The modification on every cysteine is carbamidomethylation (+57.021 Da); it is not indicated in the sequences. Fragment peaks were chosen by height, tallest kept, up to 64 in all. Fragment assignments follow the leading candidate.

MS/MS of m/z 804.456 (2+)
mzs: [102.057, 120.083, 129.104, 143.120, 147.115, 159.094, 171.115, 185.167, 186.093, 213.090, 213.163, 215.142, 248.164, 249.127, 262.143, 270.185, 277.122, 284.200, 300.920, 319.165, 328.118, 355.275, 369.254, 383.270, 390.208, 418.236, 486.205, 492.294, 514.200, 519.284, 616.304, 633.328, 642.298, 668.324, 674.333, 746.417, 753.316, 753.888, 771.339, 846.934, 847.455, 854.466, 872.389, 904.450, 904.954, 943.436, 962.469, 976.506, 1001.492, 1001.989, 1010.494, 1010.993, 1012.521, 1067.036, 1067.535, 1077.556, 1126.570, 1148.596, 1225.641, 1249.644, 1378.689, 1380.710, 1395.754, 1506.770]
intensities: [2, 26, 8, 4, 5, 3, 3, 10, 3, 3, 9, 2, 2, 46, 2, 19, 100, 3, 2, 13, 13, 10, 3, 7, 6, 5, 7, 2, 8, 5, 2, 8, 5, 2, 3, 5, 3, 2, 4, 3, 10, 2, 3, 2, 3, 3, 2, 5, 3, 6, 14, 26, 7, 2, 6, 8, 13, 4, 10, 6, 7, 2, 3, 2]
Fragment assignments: 147.12 y1 +K, 248.16 y2 +T, 492.29 y4 +ML, 1012.52 y9, 1126.57 y10 +N, 1225.64 y11 +V, 1395.75 y13 +GI, 213.16 b2 +VL, 270.19 b3 +G, 383.27 b4 +I, 129.10 y1-H2O, 185.17 a2, 355.28 a4, 284.20 int LGI, 120.08 imm(F)
Candidate peptides:
#1 VLGIVNGTTNFMLTK: 99%
PTMs: none | Observed mass: 1606.897 Da | Residues the ladder does not order: V1-L2, G7-F11, M12-L13

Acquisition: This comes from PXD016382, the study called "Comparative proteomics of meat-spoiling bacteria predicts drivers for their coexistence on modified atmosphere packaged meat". Conditions of this sample: material: bacterial cells; medium: meat simulation medium; time: exponential growth phase. The sample was digested using trypsin. MS/MS on Q Exactive HF-X, fragmentation by HCD.